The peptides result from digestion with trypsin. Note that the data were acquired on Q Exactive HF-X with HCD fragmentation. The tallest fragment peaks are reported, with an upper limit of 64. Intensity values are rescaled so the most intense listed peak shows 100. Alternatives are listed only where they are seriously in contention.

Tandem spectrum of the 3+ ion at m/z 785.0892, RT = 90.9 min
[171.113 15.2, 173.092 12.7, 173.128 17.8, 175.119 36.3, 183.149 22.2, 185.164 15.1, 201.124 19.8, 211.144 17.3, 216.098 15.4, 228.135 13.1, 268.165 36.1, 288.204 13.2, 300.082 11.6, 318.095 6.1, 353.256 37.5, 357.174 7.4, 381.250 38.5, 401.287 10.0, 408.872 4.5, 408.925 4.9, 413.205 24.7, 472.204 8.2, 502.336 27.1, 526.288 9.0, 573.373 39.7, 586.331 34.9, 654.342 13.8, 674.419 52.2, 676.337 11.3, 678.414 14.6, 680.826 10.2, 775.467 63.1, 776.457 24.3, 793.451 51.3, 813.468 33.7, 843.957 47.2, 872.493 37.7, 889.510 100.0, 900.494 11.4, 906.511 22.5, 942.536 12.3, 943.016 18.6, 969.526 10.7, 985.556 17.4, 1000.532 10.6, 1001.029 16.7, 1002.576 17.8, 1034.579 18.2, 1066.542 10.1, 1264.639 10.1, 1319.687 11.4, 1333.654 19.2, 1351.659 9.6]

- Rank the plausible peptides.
  LPGIPTVDLQDDSLNTTATLIR - 0.99

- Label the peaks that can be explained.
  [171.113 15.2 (GI internal), 173.092 12.7 (TA internal), 173.128 17.8 (TV-CO internal), 175.119 36.3 (y1), 183.149 22.2 (a2), 185.164 15.1 (?), 201.124 19.8 (TV internal), 211.144 17.3 (b2), 216.098 15.4 (NT internal), 228.135 13.1 (LN internal), 268.165 36.1 (b3), 288.204 13.2 (y2), 300.082 11.6 (DDS-H2O internal), 318.095 6.1 (DDS internal), 353.256 37.5 (a4), 357.174 7.4 (DLQ internal), 381.250 38.5 (b4), 401.287 10.0 (y3), 408.872 4.5 (?), 408.925 4.9 (?), 413.205 24.7 (PTVD internal), 472.204 8.2 (DLQD internal), 502.336 27.1 (y4), 526.288 9.0 (PTVDL internal), 573.373 39.7 (y5), 586.331 34.9 (?), 654.342 13.8 (PTVDLQ internal), 674.419 52.2 (y6), 676.337 11.3 (?), 678.414 14.6 (b7), 680.826 10.2 (?), 775.467 63.1 (y7), 776.457 24.3 (?), 793.451 51.3 (b8), 813.468 33.7 (?), 843.957 47.2 (?), 872.493 37.7 (y8-NH3), 889.510 100.0 (y8), 900.494 11.4 (?), 906.511 22.5 (?), 942.536 12.3 (?), 943.016 18.6 (?), 969.526 10.7 (?), 985.556 17.4 (y9-NH3), 1000.532 10.6 (?), 1001.029 16.7 (?), 1002.576 17.8 (?), 1034.579 18.2 (b10), 1066.542 10.1 (?), 1264.639 10.1 (b12), 1319.687 11.4 (y12), 1333.654 19.2 (b13-H2O), 1351.659 9.6 (b13)]

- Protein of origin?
  RNA-binding protein 48 (Rbm48, Q8K2X2), residues 317 to 338.

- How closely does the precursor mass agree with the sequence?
  Since the calculated m/z is 785.0918, the error works out to -3.3 ppm.